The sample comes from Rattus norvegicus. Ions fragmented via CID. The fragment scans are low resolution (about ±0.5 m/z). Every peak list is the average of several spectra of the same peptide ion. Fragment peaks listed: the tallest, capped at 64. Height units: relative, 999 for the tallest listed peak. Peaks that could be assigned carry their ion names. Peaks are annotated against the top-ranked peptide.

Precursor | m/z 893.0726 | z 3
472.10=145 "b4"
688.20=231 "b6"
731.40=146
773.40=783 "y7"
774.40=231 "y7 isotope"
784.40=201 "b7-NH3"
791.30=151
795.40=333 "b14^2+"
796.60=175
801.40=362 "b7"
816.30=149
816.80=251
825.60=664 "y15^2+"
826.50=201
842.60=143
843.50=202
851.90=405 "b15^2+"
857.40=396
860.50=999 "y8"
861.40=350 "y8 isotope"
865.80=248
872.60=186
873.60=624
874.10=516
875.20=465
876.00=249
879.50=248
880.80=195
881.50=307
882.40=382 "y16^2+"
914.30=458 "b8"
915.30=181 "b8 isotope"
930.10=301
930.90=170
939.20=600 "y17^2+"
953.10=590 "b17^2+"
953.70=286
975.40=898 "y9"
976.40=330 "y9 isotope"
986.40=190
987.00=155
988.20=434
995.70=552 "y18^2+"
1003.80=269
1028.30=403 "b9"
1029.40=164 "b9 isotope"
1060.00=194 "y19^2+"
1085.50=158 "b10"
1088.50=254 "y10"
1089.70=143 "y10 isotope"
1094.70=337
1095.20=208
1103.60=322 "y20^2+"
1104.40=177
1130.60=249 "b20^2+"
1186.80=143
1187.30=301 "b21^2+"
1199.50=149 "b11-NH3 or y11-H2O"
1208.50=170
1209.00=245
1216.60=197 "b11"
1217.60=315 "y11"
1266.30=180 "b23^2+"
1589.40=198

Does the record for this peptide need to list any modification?
Negative.

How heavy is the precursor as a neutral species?
2676.196 Da, from (m/z − 1.00728) × 3.

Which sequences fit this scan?
  NEDLSELLNGMDEELDSPEELGTK	0.99